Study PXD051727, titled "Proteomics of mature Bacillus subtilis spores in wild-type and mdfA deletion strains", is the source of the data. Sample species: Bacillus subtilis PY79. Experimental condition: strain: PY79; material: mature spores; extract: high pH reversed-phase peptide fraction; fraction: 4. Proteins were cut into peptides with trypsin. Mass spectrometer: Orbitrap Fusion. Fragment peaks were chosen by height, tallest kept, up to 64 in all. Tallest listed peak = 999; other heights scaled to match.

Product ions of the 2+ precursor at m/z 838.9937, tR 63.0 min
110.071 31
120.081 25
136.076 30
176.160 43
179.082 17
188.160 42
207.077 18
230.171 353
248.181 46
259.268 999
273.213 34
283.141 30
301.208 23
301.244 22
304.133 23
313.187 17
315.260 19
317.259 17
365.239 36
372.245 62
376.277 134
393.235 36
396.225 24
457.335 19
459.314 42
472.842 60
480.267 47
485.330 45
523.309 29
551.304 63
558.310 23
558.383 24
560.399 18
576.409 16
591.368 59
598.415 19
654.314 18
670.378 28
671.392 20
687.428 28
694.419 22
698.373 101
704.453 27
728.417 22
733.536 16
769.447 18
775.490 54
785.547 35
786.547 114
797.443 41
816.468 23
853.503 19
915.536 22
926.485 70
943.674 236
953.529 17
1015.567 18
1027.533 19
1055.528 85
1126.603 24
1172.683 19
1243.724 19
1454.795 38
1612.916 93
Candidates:
#1 (tmt)-AAILGM(ox)DAEALK(tmt) [tentative]
Measured neutral mass: 1675.973 Da
Peak labels:
- 230.171: intact tag
- 273.213: a1
- 301.208: b1
- 372.245: b2
- 376.277: y1
- 457.335: a3
- 485.330: b3
- 560.399: y3
- 598.415: b4
- 853.503: b7-CH4SO
- 1015.567: y8-CH4SO